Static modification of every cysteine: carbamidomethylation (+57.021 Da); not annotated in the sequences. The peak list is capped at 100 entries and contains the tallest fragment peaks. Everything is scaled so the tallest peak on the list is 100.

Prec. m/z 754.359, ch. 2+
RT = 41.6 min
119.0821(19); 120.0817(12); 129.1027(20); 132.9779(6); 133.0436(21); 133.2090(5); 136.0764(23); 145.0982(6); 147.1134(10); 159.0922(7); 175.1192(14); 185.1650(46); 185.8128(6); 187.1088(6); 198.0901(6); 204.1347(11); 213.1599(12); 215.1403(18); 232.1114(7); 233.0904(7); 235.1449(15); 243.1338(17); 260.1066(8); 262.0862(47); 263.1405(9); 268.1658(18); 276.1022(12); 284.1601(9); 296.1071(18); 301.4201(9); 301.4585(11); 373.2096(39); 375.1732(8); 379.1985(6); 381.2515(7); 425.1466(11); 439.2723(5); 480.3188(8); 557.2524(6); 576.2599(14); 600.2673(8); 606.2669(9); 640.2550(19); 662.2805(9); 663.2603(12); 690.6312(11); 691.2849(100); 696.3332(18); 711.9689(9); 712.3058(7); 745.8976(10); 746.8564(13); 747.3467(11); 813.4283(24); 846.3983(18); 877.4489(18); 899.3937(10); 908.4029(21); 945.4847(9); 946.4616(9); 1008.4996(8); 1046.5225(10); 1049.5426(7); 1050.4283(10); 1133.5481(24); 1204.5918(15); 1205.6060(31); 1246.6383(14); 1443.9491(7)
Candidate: TCISTVVCDVPEK, probability 99%
Modified residues: only the fixed ones
Chemical formula: C62H106N16O23S2
Bond coverage: 8 of 12
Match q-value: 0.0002
Source protein: Long-chain-fatty-acid--CoA ligase 1b isoform X1 (acsl1b, A0AC58H651)
Protein's organism: Danio rerio
Order not fixed by the main ion series: T1-C2, C8-V10, P11-E12
Fragment assignments:
- y1-H2O, 129.1027
- imm. C(cam), 133.0436
- y1, 147.1134
- b2, 262.0862
- y3, 373.2096
- b3, 375.1732
- y6, 747.3467
- y7, 846.3983
- y8, 945.4847
- y9, 1046.5225
- y10, 1133.5481
- y11, 1246.6383

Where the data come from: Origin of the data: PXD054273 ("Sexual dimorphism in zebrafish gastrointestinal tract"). Derived from Danio rerio. Experimental condition: material: gastrointestinal tract. Peptides were produced with trypsin as the protease. Peptides were fragmented with HCD and the spectra were recorded on Q Exactive HF.